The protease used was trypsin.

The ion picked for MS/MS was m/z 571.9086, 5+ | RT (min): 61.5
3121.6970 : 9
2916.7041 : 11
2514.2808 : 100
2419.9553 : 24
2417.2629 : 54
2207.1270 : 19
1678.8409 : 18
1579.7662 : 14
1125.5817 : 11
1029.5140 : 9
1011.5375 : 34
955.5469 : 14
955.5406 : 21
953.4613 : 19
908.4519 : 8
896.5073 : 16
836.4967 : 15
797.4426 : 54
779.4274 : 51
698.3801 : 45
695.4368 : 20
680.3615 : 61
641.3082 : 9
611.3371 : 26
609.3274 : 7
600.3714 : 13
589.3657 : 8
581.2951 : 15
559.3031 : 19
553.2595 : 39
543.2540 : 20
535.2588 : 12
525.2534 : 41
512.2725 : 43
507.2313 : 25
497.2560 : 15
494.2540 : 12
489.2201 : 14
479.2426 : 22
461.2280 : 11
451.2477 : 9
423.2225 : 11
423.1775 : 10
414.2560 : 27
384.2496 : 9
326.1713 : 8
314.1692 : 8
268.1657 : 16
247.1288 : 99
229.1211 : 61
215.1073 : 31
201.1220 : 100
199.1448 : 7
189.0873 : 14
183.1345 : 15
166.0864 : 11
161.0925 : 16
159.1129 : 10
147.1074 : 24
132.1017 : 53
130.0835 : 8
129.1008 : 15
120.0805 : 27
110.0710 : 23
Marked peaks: 159.1129 = y3++, 600.3714 = y6, 836.4967 = y8, 2207.1270 = y19, 2417.2629 = y21, 2514.2808 = y22, 229.1211 = b2, 129.1008 = y1-H2O, 201.1220 = a2, 268.1657 = int. PGI, 326.1713 = int. PLD, 423.2225 = int. PPLD, 110.0710 = immonium H
ID: DLIPPLDILDHEKEYEVHVSVPGIK
Confidence: 90%
Mods: none | Elemental formula: C131H207N31O40 | Calculated monoisotopic mass: 2854.5117 Da | Precursor mass error: -1.8 ppm | Bonds covered: 7 of 24 | Order taken from the database: D1-L2, P5-L6, D7-V17, H18-V19, S20-P22, G23-K25